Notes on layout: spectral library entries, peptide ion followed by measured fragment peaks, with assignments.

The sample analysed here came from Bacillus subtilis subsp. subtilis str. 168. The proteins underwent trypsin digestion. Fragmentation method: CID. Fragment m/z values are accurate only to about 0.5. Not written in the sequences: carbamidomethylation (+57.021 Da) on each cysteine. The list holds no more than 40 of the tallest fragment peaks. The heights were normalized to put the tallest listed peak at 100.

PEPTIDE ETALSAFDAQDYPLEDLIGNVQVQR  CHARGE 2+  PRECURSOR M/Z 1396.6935
[530.45, 3] [y4];
[568.33, 3];
[680.69, 3];
[733.57, 3];
[743.64, 4] [y6];
[800.60, 39] [y7];
[817.35, 3];
[888.65, 6] [b9-18];
[913.68, 9] [y8];
[914.30, 3];
[980.69, 3];
[1026.86, 9] [y9];
[1034.63, 4] [b10];
[1107.88, 4];
[1113.91, 3];
[1131.67, 7] [b11-18];
[1141.78, 18] [y10];
[1149.72, 10] [b11];
[1152.33, 6];
[1163.81, 4];
[1199.52, 3];
[1252.86, 3] [y11-18];
[1270.88, 14] [y11];
[1294.77, 6] [b12-18];
[1312.76, 5] [b12];
[1351.06, 3];
[1464.04, 3] [y13-17];
[1480.98, 100] [y13];
[1504.62, 3];
[1644.12, 26] [y14];
[1652.03, 5] [b15];
[1759.06, 23] [y15];
[1862.12, 4] [b17-18];
[1870.22, 7] [y16-17];
[1879.85, 5];
[1887.24, 6] [y16];
[1957.11, 4];
[1958.13, 18] [y17];
[1975.05, 12] [b18-18];
[1992.95, 11] [b18]
Estimated probability: 99%

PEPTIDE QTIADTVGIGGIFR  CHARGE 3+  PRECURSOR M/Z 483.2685
[322.19, 9] [y2];
[331.76, 11] [y6^2];
[351.46, 6];
[356.21, 9] [b7-18^2];
[360.19, 30] [y7^2];
[365.09, 15] [b7^2];
[393.66, 14] [b8^2];
[413.94, 5];
[428.10, 8];
[430.10, 5];
[435.37, 10] [y3];
[439.24, 5];
[441.39, 19] [b9-18^2];
[450.26, 49] [b9^2];
[455.25, 5];
[461.21, 5];
[462.35, 6];
[465.05, 12];
[466.26, 13];
[469.75, 24] [b10-18^2];
[471.17, 12];
[474.05, 17];
[492.31, 54] [y4];
[507.32, 7] [b11^2];
[529.41, 10] [b5];
[549.32, 100] [y5];
[563.86, 6] [b12^2];
[581.65, 8];
[597.08, 6];
[612.44, 8];
[614.37, 6];
[616.86, 5];
[630.32, 16] [b6];
[633.18, 6];
[662.50, 8] [y6];
[711.51, 8];
[719.56, 37] [y7];
[729.43, 21] [b7];
[768.52, 11];
[786.42, 50] [b8]
Estimated probability: 99%

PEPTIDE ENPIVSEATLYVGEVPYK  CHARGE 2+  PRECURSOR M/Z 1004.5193
[407.23, 22] [y3];
[431.14, 12];
[499.38, 36];
[506.41, 15] [y4];
[644.34, 14];
[692.47, 29] [y6];
[701.46, 13];
[712.57, 43];
[727.52, 14];
[784.55, 16];
[791.53, 26] [y7];
[874.28, 14] [y16-18^2];
[905.43, 34];
[906.52, 13];
[907.54, 14];
[923.54, 50] [b9-18];
[938.60, 93];
[954.58, 54] [y8];
[986.42, 46];
[987.42, 22];
[1052.58, 33];
[1067.70, 14] [y9];
[1070.56, 21];
[1085.63, 100];
[1168.78, 24] [y10];
[1232.78, 12];
[1239.99, 18];
[1289.73, 28];
[1296.70, 22];
[1316.66, 30] [b12];
[1341.65, 13];
[1346.77, 89];
[1385.43, 14];
[1420.92, 13];
[1445.99, 29];
[1455.93, 33] [y13];
[1502.84, 18] [b14];
[1509.78, 23];
[1577.73, 13];
[1601.88, 54] [b15]
Estimated probability: 99%

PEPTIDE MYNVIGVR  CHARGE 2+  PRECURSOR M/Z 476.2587
[175.09, 18] [y1];
[201.06, 10];
[205.12, 9];
[233.22, 7];
[234.13, 9];
[267.11, 33] [a2];
[272.10, 26] [y5^2];
[276.13, 59];
[295.10, 22] [b2];
[331.22, 41] [y3];
[386.05, 7];
[409.15, 25] [b3];
[410.49, 7];
[440.16, 10];
[442.46, 10];
[444.24, 73] [y4];
[454.51, 8];
[458.29, 49];
[459.24, 13];
[461.58, 8];
[463.63, 8];
[467.02, 31] [prec-18^2];
[467.80, 17];
[469.74, 20];
[480.20, 7] [a4];
[507.17, 7];
[508.19, 29] [b4];
[520.44, 9];
[543.37, 23] [y5];
[604.75, 25];
[605.55, 19];
[614.08, 37];
[615.15, 8];
[621.31, 25] [b5];
[627.49, 13];
[656.60, 10];
[657.48, 100] [y6];
[663.41, 19];
[664.30, 9];
[820.51, 22] [y7]
Estimated probability: 99%